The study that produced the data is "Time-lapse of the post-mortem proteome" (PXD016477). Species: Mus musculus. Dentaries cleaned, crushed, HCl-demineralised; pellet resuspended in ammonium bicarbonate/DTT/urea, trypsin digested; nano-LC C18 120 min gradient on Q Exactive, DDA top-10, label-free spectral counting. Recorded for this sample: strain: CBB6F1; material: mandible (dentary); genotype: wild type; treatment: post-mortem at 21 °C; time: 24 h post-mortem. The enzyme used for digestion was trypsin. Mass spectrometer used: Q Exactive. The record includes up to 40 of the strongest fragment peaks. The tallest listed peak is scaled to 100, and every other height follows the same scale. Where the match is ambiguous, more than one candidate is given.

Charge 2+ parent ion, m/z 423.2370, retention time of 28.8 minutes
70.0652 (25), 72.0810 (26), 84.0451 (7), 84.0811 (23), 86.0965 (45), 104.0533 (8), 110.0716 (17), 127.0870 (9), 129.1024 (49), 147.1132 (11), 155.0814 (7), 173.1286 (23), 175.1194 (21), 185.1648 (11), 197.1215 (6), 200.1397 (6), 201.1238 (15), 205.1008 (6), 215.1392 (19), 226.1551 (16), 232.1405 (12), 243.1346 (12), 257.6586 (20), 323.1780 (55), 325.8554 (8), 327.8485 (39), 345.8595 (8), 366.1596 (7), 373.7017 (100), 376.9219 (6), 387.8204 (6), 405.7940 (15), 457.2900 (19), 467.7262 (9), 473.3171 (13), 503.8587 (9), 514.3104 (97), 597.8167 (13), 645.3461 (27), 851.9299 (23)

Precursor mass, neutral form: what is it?
Subtract 1.00728 from the m/z and multiply the result by 2: 844.459 Da.

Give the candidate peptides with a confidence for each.
1. VTMGPKGR: very strong

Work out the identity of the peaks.
- immonium P, 70.0652
- immonium V, 72.0810
- immonium K-NH3, 84.0811
- immonium M, 104.0533
- int. GP-CO, 127.0870
- int. GP, 155.0814
- a2, 173.1286
- y1, 175.1194
- b2, 201.1238
- int. PK, 226.1551
- y2, 232.1405
- y5++, 257.6586
- y6++, 323.1780
- y7++, 373.7017
- y4, 457.2900
- y5, 514.3104
- y6, 645.3461

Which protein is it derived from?
60 kDa heat shock protein, mitochondrial (Hspd1, P63038), residues 53 to 60.